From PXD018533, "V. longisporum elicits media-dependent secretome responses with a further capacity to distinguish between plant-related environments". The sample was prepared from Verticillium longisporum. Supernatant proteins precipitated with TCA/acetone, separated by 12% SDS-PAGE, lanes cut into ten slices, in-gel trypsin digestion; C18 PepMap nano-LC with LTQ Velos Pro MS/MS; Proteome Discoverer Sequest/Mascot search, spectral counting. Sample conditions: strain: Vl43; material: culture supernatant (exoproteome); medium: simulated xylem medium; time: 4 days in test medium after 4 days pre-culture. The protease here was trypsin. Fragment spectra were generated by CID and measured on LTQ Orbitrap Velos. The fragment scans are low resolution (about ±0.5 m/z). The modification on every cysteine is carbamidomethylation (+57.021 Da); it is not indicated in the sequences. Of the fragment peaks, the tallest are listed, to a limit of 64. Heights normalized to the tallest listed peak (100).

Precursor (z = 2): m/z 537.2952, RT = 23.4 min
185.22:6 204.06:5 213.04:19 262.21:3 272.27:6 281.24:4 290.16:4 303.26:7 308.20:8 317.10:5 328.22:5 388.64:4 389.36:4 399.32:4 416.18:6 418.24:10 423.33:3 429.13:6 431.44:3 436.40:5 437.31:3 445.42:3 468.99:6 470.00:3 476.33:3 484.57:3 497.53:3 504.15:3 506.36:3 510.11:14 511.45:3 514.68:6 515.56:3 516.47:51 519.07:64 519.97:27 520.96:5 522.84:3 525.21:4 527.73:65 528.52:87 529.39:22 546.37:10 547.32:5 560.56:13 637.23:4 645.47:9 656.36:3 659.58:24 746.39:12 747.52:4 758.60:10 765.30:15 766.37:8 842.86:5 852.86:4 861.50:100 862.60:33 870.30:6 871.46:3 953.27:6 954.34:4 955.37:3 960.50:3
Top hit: IVDTVQDVGK (99%)
Formula: C46H80N12O17
Monoisotopic mass: 1072.5764 Da
Error: -0.6 ppm
Bonds covered: 8 of 9
Observed mass: 1072.576 Da
Fragment assignments: 204.06 -> y2; 303.26 -> y3; 418.24 -> y4; 546.37 -> y5; 645.47 -> y6; 746.39 -> y7; 861.50 -> y8; 960.50 -> y9; 213.04 -> b2; 328.22 -> b3; 429.13 -> b4; 656.36 -> b6; 185.22 -> a2; 528.52 -> precursor-H2O 2+; 547.32 -> y5 isotope; 747.52 -> y7 isotope; 862.60 -> y8 isotope